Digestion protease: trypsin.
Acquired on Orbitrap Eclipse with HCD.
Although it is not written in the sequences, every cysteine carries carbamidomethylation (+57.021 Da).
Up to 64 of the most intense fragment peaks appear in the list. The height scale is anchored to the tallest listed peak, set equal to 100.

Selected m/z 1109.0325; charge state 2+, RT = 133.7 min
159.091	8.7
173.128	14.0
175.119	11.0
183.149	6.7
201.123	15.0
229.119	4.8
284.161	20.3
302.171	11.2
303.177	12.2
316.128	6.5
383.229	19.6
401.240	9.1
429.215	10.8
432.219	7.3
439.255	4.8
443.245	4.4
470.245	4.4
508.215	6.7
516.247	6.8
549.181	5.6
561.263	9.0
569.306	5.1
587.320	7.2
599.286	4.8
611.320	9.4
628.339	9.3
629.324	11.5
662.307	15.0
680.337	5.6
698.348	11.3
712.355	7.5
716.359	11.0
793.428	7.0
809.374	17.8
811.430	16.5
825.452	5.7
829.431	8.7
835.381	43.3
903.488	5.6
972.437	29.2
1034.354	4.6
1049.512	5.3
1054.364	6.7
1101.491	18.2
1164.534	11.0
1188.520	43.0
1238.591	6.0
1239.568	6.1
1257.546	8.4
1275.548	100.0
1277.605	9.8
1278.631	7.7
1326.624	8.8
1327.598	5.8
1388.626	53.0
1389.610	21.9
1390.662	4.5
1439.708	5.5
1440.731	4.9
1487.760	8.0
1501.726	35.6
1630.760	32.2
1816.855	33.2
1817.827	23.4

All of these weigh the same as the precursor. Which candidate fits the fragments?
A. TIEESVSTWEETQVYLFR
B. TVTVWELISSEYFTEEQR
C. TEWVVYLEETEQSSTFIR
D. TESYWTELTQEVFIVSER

B, sequence TVTVWELISSEYFTEEQR. Count of matched b and y ions: 3 for A, 20 for B, 5 for C and 2 for D.

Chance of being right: 0.99
Annotated peaks: y10+ at 1275.548, y11+ at 1388.626, y9+ at 1188.520, y12+ at 1501.726, y14+ at 1816.855, y13+ at 1630.760, y7+ at 972.437, b3-H2O+ at 284.161, b4-H2O+ at 383.229, y8+ at 1101.491, y6+ at 809.374, b7-H2O+ at 811.430, b2+ at 201.123, y5+ at 662.307, a2+ at 173.128, y2+ at 303.177, b6-H2O+ at 698.348, b3+ at 302.171, y1+ at 175.119, b6+ at 716.359, int. WEL at 429.215, b4+ at 401.240, y4+ at 561.263, imm. W at 159.091, b7+ at 829.431, y10-H2O+ at 1257.546, y3+ at 432.219, b5+ at 587.320, int. TVWE at 516.247, int. WE at 316.128, y17-H2O++ at 1049.512, b5-H2O+ at 569.306